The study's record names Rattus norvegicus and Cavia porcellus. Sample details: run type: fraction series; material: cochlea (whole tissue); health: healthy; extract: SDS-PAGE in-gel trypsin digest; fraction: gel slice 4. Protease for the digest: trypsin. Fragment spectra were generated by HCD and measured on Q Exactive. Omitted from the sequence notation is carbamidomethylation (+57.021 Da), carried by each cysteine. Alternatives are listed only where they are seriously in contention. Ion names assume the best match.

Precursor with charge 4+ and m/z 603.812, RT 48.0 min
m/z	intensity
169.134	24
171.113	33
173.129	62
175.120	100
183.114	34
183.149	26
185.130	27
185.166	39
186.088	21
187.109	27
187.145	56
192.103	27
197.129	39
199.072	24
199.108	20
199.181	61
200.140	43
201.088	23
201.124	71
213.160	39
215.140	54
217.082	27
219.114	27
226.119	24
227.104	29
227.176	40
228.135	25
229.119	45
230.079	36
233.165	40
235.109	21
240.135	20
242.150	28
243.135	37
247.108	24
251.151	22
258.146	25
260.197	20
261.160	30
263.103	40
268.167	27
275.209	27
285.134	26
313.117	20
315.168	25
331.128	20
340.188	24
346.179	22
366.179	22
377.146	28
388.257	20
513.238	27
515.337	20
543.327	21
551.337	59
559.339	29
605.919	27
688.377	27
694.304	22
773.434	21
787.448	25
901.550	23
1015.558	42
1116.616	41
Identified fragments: 275.209 is y2, 559.339 is y4, 688.377 is y5, 787.448 is y6, 1015.558 is y8, 1116.616 is y9, 694.304 is b7, 247.108 is b2-18, 346.179 is b3-18
Peptide matches:
1. YTVGGSEIFDNLTDLVEHFKK - highly likely
Calculated mass: 2411.2009 Da | Matched intensity: 13% | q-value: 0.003 | Species: Cavia porcellus